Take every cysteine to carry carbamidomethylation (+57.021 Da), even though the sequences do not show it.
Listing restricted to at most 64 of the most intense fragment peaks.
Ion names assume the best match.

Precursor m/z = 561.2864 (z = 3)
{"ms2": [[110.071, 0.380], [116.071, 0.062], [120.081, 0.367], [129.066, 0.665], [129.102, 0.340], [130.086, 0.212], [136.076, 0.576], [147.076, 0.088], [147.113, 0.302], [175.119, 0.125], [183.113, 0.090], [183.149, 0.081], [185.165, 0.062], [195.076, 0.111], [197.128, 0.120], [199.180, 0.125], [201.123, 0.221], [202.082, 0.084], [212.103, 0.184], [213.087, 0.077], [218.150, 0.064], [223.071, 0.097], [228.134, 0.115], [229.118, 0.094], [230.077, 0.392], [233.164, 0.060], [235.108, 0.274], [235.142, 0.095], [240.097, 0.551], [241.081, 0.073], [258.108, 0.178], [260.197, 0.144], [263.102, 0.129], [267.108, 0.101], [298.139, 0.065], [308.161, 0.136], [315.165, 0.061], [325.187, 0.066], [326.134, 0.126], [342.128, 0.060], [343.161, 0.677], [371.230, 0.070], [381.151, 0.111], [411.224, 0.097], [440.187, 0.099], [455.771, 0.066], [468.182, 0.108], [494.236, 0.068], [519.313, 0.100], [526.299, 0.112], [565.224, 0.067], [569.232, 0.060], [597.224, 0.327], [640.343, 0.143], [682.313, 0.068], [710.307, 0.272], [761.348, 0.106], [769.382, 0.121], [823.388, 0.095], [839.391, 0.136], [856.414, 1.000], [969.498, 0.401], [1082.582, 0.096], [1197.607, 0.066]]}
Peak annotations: 147.113 = y1 | 260.197 = y2 | 526.299 = y4 | 640.343 = y5 | 769.382 = y6 | 856.414 = y7 | 969.498 = y8 | 1082.582 = y9 | 1197.607 = y10 | 258.108 = b2 | 129.102 = y1-H2O | 130.086 = y1-NH3 | 371.230 = y3-H2O | 839.391 = y7-NH3 | 240.097 = b2-H2O | 241.081 = b2-NH3 | 343.161 = int IND | 381.151 = int ENH | 468.182 = int SENH | 494.236 = int NHEL | 110.071 = Imm-H
Match: EQINDLISENHELK
Estimated confidence: 99%
Precursor mass error: +3.3 ppm
Bonds covered: 10 of 13
Measured neutral mass: 1680.837 Da

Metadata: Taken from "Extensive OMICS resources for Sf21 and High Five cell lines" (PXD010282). The study covers Spodoptera frugiperda and Trichoplusia ni. Digestion: trypsin. Charge deconvolution was applied to those fragments whose charge was readable.